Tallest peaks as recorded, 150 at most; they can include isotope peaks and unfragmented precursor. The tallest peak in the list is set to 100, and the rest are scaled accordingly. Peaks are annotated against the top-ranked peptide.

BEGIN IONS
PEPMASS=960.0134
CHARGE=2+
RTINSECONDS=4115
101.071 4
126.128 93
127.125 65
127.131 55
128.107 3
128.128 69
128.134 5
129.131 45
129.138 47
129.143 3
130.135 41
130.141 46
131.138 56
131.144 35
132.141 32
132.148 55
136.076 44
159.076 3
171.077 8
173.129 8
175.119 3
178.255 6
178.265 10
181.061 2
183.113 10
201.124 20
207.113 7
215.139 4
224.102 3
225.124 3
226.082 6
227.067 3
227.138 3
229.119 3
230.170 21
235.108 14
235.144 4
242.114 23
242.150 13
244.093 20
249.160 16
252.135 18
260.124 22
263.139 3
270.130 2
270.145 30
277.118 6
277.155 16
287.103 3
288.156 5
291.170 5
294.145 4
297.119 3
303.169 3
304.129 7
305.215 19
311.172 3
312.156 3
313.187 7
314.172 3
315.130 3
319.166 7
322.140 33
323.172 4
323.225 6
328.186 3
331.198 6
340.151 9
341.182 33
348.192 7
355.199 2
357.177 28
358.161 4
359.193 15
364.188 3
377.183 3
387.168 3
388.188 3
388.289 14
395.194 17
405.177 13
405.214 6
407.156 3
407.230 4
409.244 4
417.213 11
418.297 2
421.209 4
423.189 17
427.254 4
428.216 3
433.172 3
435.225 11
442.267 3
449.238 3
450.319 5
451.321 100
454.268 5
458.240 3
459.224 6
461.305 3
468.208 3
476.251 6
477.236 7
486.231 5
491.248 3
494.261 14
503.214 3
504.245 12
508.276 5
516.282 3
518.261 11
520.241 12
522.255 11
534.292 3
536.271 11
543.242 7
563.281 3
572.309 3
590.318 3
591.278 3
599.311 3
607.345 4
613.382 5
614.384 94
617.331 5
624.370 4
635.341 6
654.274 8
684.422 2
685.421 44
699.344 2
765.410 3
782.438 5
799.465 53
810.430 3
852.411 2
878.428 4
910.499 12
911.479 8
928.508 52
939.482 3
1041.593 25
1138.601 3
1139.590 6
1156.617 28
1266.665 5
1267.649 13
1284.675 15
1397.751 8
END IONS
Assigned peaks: {"451.321": "y1", "614.384": "y2", "685.421": "y3", "799.465": "y4", "928.508": "y5", "1041.593": "y6", "1156.617": "y7", "1284.675": "y8", "1397.751": "y9", "201.124": "b2", "288.156": "b3", "359.193": "b4", "522.255": "b5", "635.341": "b6", "878.428": "b8", "782.438": "y4-NH3", "910.499": "y5-H2O", "911.479": "y5-NH3", "1138.601": "y7-H2O", "1139.590": "y7-NH3", "1266.665": "y8-H2O", "1267.649": "y8-NH3", "183.113": "b2-H2O", "270.145": "b3-H2O", "341.182": "b4-H2O", "504.245": "b5-H2O", "617.331": "b6-H2O", "173.129": "a2", "331.198": "a4", "494.261": "a5", "607.345": "a6", "159.076": "int. SA", "207.113": "int. AY-CO", "229.119": "int. DI", "235.108": "int. AY", "242.114": "int. TSA-H2O", "242.150": "int. LQ", "244.093": "int. QD", "249.160": "int. YL-CO", "260.124": "int. TSA", "277.155": "int. YL", "297.119": "int. ENA-H2O", "304.129": "int. SAY-H2O", "315.130": "int. ENA", "322.140": "int. SAY", "340.151": "int. DIE-H2O", "348.192": "int. AYL", "357.177": "int. LQD", "358.161": "int. DIE", "405.214": "int. YLQ", "423.189": "int. TSAY", "428.216": "int. IENA", "435.225": "int. SAYL", "476.251": "int. AYLQ", "520.241": "int. YLQD", "101.071": "Imm-Q", "136.076": "Imm-Y", "305.215": "cleaved tag", "126.128": "tag reporter", "127.125": "tag reporter", "127.131": "tag reporter", "128.128": "tag reporter", "128.134": "tag reporter", "129.131": "tag reporter", "129.138": "tag reporter", "129.143": "tag reporter", "130.135": "tag reporter", "130.141": "tag reporter", "131.138": "tag reporter", "131.144": "tag reporter", "132.141": "tag reporter", "132.148": "tag reporter"}
ID: VTSAYLQDIENAYK[+304.2071]
Estimated confidence: 99%
Elemental formula: C80[13C]7H136N18[15N]2O28
Monoisotopic mass: 1918.0008 Da
Precursor mass error: +5.9 ppm
Bond coverage: 12 of 13
Protein match: NADH dehydrogenase [ubiquinone] 1 alpha subcomplex subunit 10, mitochondrial (Ndufa10, Q99LC3)
Residues: 229-242
Organism: Mus musculus
Measured neutral mass: 1918.012 Da
Residues whose order the peaks leave open: V1-T2

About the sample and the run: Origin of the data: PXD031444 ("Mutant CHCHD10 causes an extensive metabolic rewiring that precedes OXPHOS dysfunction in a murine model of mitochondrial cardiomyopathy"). This sample is of Mus musculus origin. Conditions of this sample: material: heart. enzyme=trypsin. Instrument: Orbitrap Fusion Lumos, HCD.